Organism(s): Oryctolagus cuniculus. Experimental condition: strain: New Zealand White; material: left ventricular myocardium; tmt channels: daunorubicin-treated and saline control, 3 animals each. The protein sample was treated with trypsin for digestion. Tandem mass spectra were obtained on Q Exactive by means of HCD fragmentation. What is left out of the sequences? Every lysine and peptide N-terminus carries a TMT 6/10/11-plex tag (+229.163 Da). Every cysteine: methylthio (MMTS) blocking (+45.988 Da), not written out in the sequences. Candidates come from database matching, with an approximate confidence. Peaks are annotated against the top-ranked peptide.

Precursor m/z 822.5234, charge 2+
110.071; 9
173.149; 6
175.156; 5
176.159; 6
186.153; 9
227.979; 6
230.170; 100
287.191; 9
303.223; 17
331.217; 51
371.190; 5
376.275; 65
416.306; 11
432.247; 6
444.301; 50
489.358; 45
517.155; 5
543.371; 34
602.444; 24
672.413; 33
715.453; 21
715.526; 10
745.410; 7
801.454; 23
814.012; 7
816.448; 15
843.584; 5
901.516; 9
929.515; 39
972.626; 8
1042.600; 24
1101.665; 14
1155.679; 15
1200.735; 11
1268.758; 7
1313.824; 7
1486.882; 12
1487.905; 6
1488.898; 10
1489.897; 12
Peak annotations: {"y1": 376.275, "y2": 489.358, "y3": 602.444, "y4": 715.526, "y5": 843.584, "y6": 972.626, "y7": 1101.665, "y8": 1200.735, "y9": 1313.824, "b1": 331.217, "b2": 444.301, "b3": 543.371, "b4": 672.413, "b5": 801.454, "b6": 929.515, "b7": 1042.600, "b8": 1155.679, "b9": 1268.758, "a1": 303.223, "a2": 416.306, "a6": 901.516, "prec-NH3++": 814.012, "internal EQL": 371.190, "intact tag": 230.170}
Best match: TIVEEQLLLK, 0.99
Modifications: only the fixed ones | Chemical formula: C70[13C]8H136N14[15N]2O21 | Calculated monoisotopic mass: 1643.0275 Da | Mass error: +2.9 ppm | Bonds covered: 9 of 9 | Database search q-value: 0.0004 | Neutral mass: 1643.032 Da | Order taken from the database: none